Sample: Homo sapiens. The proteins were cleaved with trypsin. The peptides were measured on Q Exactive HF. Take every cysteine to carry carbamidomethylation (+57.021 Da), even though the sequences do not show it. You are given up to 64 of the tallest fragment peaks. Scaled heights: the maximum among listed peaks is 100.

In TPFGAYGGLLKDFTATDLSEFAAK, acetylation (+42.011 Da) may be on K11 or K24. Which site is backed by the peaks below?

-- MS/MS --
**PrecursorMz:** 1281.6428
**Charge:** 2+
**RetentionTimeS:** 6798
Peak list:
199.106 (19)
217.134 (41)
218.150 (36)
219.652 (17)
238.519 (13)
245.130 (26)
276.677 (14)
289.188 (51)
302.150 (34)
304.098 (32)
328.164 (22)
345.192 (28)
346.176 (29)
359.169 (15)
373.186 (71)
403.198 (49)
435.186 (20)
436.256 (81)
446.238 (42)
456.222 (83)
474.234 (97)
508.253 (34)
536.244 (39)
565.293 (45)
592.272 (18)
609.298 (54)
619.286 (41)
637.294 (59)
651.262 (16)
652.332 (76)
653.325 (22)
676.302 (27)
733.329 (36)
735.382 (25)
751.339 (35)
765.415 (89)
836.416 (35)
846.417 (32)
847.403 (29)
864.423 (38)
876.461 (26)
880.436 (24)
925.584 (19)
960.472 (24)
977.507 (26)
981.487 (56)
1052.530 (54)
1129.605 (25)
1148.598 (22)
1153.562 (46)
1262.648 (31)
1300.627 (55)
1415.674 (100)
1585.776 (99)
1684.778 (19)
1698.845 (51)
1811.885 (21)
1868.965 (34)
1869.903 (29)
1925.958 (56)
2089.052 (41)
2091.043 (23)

Putting the modification on K11 matches y(4) at 436.256, y(7) at 765.415 and y(13) at 1415.674; putting it on K24 does not. Site assignment: K11 (TPFGAYGGLLK(ac)DFTATDLSEFAAK).

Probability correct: 99%
Identified fragments: 199.106 = b(2), 217.134 = internal PF-CO, 218.150 = y(2), 245.130 = internal PF, 289.188 = y(3), 302.150 = internal PFG, 328.164 = b(3)-H2O, 346.176 = b(3), 373.186 = internal PFGA, 403.198 = b(4), 435.186 = internal DFTA, 436.256 = y(4), 446.238 = a(5), 456.222 = b(5)-H2O, 474.234 = b(5), 565.293 = y(5), 609.298 = a(6), 619.286 = b(6)-H2O, 637.294 = b(6), 652.332 = y(6), 676.302 = b(7)-H2O, 733.329 = b(8)-H2O, 751.339 = b(8), 765.415 = y(7), 846.417 = b(9)-H2O, 864.423 = b(9), 880.436 = y(8), 977.507 = b(10), 981.487 = y(9), 1052.530 = y(10), 1129.605 = b(11)-H2O, 1153.562 = y(11), 1262.648 = b(12), 1300.627 = y(12), 1415.674 = y(13), 1585.776 = y(14), 1698.845 = y(15), 1868.965 = y(17), 1925.958 = y(18), 2089.052 = y(19)